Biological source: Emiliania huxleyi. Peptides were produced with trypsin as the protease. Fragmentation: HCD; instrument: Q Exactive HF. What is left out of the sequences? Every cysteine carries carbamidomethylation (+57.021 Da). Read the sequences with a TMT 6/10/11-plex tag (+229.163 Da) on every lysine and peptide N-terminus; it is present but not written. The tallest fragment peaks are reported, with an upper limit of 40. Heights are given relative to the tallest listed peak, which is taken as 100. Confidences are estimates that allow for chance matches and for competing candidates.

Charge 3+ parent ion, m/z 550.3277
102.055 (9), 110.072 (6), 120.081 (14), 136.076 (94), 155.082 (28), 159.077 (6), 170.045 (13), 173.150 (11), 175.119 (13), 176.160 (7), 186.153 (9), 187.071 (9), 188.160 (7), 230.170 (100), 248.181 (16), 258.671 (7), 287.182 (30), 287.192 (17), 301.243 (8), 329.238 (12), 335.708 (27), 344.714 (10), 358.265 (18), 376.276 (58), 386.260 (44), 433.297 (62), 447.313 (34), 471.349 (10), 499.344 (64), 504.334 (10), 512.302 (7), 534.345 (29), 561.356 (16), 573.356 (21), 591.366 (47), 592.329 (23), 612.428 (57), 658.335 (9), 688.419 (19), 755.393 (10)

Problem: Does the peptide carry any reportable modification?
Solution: No, nothing to report.

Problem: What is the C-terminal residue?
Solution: K, that is, lysine.

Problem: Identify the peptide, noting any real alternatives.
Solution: GVILYGEPGTGK
Estimated probability: 99%
Not ruled out: none in contention

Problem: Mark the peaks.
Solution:
  376.276 y1
  433.297 y2
  534.345 y3
  591.366 y4
  688.419 y5
  344.714 y5^2+
  287.192 b1
  386.260 b2
  499.344 b3
  612.428 b4
  258.671 y3-H2O^2+
  573.356 y4-H2O
  287.182 y4-H2O^2+
  335.708 y5-H2O^2+
  358.265 a2
  471.349 a3
  155.082 internal PG
  159.077 internal GT
  187.071 internal GE
  102.055 Imm-E
  136.076 Imm-Y
  230.170 tag ion
Probable second peptide in the scan: TFNYAM[Oxidation]IGGAK (3+), giving y2 447.313, y3 504.334, y4 561.356, b3 592.329, b4 755.393